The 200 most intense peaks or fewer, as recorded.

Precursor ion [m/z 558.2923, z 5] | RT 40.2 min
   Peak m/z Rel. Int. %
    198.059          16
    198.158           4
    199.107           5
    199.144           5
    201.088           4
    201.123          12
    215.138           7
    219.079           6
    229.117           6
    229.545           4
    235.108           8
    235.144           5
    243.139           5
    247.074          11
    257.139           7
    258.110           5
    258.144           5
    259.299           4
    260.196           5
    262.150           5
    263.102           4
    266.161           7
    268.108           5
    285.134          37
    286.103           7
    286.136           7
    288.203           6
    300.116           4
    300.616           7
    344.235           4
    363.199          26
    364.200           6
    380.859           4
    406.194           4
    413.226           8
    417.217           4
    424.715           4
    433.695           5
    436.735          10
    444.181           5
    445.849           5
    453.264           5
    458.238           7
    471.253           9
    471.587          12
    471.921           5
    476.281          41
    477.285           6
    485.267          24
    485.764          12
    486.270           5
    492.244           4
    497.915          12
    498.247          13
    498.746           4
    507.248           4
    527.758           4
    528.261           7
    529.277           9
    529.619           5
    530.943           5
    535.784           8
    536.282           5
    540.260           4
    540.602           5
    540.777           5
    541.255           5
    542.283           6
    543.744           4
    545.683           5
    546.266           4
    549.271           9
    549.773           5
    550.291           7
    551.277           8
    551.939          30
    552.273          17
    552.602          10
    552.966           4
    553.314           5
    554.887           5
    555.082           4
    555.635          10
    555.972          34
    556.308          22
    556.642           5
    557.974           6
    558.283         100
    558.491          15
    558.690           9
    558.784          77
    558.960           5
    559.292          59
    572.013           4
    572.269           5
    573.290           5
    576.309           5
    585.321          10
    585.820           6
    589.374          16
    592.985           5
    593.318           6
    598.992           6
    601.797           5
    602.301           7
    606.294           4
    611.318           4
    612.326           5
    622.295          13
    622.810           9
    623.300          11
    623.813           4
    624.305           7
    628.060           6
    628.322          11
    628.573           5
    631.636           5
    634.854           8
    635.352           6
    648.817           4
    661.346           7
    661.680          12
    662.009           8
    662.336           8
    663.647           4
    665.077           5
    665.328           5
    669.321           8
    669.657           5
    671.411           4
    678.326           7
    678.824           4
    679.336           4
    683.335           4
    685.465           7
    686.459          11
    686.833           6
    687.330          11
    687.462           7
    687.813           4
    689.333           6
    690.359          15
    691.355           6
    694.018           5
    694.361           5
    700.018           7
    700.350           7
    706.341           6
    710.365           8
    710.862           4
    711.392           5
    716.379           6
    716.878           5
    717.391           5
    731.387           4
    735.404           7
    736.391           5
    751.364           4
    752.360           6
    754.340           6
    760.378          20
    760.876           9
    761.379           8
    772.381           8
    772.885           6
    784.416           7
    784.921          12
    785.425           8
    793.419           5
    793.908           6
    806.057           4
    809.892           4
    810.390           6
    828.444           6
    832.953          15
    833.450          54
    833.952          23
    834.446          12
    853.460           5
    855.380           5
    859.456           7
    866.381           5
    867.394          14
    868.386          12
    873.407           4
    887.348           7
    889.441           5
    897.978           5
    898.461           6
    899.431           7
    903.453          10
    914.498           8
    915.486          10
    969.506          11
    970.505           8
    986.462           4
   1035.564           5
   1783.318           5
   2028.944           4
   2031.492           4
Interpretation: FHKPGENYKTPGYVVTPHTM(+15.99)NLLK
Match probability: 99%
Alternative assignments: -
PTMs: oxidation on M20; Elemental formula: C128H195N33O35S; Theoretical neutral mass: 2786.4214 Da; Precursor error: +1.3 ppm; Share of listed intensity explained: 20%
Interpreted peaks:
- 257.139: a2
- 260.196: y2
- 285.134: b2
- 286.136: b2 13C
- 413.226: b3
- 436.735: y7^2+
- 453.264: y8-64^2+
- 485.267: y8^2+
- 485.764: y8^2+ 13C
- 486.270: y8^2+ 13C2
- 507.248: b13^3+
- 529.277: y14^3+
- 535.784: y9^2+
- 536.282: y9^2+ 13C
- 540.260: b14^3+
- 551.277: b9^2+
- 554.887: parent-17^5+
- 573.290: b15^3+
- 576.309: y10-18^2+
- 585.321: y10^2+
- 585.820: y10^2+ 13C
- 601.797: b10^2+
- 602.301: b10^2+ 13C
- 634.854: y11^2+
- 635.352: y11^2+ 13C
- 671.411: y6-64
- 678.326: b6-18
- 716.379: y12^2+
- 716.878: y12^2+ 13C
- 717.391: y6-18
- 735.404: y6
- 736.391: y13-17^2+
- 751.364: b13-18^2+
- 760.378: b13^2+
- 760.876: b13^2+ 13C
- 761.379: b13^2+ 13C2
- 784.416: y14-18^2+
- 784.921: y14-17^2+
- 785.425: y14-17^2+ 13C
- 793.419: y14^2+
- 809.892: b14^2+
- 810.390: b7
- 969.506: y8
- 970.505: y8 13C

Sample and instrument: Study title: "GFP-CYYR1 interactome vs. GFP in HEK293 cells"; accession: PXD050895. The sample comes from Homo sapiens. Conditions of this sample: strain: HEK293; material: cell lysate; extract: GFP-Trap affinity pull-down. Proteolytic enzyme: trypsin. Instrument and fragmentation method: Q Exactive HF-X, HCD.